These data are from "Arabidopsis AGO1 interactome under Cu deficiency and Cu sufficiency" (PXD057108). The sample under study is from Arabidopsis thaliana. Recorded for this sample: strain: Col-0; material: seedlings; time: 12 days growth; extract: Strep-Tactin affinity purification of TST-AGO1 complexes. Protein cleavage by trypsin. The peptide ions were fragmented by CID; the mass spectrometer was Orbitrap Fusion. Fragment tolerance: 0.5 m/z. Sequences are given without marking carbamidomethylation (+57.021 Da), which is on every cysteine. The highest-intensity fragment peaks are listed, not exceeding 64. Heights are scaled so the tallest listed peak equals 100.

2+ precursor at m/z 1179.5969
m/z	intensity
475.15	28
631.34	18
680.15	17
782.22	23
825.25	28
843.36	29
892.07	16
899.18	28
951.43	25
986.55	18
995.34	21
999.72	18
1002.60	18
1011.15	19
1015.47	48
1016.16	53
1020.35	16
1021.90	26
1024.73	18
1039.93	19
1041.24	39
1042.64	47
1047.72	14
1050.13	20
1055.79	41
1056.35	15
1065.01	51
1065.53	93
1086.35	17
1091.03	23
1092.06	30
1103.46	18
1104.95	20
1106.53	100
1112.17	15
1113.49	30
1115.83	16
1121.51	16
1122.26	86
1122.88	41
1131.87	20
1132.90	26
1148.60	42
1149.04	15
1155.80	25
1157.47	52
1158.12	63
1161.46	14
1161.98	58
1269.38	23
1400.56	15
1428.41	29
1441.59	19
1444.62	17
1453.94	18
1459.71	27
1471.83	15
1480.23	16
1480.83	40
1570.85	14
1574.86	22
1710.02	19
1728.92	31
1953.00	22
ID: TPIQDQTDSSKDKAPDGVTQVK (strong)
Elemental formula: C98H164N28O39
Theoretical neutral mass: 2357.1710 Da
Precursor error: +3.5 ppm
Backbone bonds with an ion: 8 of 21
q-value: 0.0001
Residues the ladder does not order: T1-D8, S9-K11, P15-D16, G17-V18, T19-V21
Peak assignments: {"y4+": 475.15, "y6+": 631.34, "y8-H2O+": 825.25, "y8+": 843.36, "b8+": 899.18, "y10+": 1042.64, "b10-NH3+": 1056.35, "b21++": 1106.53, "y11+": 1157.47, "y14-H2O+": 1441.59, "b13+": 1444.62, "y14+": 1459.71}